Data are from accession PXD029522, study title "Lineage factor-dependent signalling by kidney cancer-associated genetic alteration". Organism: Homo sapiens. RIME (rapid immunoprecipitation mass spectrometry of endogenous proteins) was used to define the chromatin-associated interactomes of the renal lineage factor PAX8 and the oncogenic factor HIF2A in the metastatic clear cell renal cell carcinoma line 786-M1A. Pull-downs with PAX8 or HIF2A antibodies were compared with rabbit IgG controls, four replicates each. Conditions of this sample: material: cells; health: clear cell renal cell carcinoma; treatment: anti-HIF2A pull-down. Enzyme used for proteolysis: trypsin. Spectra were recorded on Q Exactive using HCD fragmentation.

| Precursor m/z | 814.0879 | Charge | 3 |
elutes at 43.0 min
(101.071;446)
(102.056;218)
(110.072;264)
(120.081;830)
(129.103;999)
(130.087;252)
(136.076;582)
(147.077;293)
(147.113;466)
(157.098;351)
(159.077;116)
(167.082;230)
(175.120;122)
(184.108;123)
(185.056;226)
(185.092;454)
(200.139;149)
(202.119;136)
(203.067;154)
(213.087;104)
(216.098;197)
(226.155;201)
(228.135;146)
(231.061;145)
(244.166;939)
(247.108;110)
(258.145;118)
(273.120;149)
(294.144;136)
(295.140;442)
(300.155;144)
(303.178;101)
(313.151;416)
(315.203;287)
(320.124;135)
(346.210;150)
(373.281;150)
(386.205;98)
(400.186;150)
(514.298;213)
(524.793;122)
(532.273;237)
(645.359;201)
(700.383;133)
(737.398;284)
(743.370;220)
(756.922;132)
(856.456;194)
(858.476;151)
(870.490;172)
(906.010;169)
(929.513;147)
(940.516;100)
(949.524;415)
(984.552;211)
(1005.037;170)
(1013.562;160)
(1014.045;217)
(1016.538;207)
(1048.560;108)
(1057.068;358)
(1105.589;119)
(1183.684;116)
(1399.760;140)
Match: unknown
Neutral mass: 2439.242 Da